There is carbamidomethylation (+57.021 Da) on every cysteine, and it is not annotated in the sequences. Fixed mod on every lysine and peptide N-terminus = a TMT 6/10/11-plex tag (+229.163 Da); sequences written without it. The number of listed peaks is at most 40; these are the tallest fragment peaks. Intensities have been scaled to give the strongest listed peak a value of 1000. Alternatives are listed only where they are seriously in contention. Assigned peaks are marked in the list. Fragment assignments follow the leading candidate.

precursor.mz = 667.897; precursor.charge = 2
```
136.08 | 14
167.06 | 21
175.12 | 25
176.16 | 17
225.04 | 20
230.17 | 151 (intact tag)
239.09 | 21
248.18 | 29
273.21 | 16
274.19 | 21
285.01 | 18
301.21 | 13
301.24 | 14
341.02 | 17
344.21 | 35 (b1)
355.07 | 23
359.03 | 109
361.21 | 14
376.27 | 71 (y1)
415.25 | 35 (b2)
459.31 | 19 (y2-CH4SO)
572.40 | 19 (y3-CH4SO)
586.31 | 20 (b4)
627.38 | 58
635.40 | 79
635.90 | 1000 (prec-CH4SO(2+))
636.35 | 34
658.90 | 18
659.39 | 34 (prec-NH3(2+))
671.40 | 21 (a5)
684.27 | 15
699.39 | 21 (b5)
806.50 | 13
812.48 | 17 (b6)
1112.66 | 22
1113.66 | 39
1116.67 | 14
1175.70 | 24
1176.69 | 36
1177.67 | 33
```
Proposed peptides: {"NAGNILM[+15.9949]K": "fairly confident, 90%"}
Mods: oxidation on M7
Formula: C52[13C]8H105N13[15N]2O16S
Monoisotopic mass: 1333.7794 Da
Intensity explained: 65%
Cleavages seen: 6 of 7
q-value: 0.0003
Organism: Oceanidesulfovibrio marinus
Neutral mass: 1333.779 Da

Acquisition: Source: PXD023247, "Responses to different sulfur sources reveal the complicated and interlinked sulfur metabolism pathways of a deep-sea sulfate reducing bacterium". Source organism: Oceanidesulfovibrio marinus. Recorded for this sample: run type: fraction series; strain: CS1; material: cells. The protease used was trypsin. Tandem mass spectra were obtained on Q Exactive Plus by means of HCD fragmentation.